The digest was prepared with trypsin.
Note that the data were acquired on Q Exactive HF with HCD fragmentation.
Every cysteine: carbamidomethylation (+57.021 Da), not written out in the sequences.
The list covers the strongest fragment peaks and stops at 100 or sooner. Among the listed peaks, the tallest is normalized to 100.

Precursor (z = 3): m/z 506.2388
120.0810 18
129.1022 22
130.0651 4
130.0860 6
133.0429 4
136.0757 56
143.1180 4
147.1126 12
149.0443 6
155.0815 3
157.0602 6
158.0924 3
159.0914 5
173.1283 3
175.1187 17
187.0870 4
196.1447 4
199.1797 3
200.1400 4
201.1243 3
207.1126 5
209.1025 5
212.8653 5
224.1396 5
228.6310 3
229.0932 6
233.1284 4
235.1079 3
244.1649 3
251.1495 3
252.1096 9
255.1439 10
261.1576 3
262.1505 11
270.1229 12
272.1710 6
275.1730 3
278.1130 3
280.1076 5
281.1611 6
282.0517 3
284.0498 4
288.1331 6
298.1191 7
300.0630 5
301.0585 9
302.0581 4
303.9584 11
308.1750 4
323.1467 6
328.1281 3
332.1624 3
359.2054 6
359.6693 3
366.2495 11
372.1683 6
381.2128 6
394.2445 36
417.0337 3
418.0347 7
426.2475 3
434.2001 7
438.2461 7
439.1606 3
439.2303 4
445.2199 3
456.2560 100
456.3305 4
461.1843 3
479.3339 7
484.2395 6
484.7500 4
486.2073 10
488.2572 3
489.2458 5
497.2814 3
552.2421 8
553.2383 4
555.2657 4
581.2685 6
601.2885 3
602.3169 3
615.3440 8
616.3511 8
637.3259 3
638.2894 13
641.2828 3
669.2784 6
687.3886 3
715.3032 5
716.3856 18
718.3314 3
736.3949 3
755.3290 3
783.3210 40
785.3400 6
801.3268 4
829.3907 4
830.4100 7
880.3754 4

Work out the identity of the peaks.
175.12 [y_1 +R], 272.17 [y_2 +P], 359.21 [y_3 +S], 456.26 [y_4 +P], 228.63 [y_4 2+], 830.41 [y_7 +NPY], 484.24 [y_8 2+ +H], 601.29 [y_10 2+ +YA], 801.33 [b_6], 158.09 [y_1-NH3], 255.14 [y_2-NH3], 438.25 [y_4-H2O], 439.23 [y_4-NH3], 298.12 [b_2-H2O], 461.18 [b_3-H2O], 669.28 [b_5-H2O], 783.32 [b_6-H2O], 880.38 [b_7-H2O], 288.13 [a_2], 207.11 [int(YA-CO)], 209.10 [int(AH)], 235.11 [int(YA)], 252.11 [int(HN)], 323.15 [int(AHN)], 372.17 [int(YAH)], 486.21 [int(YAHN)], 136.08 [immonium Y], 159.09 [immonium W]

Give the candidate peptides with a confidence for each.
EWYAHNPYPSPR
Posterior probability: 99%
Could also be: none close

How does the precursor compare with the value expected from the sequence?
m/z (calc) = 506.2371; error = +3.3 ppm.

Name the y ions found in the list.
y1, y2, y3, y4, y7, y8 and y10.

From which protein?
Homeobox protein SIX1 (SIX1, Q15475), residues 141 to 152 (other genes whose proteins hold it: 1).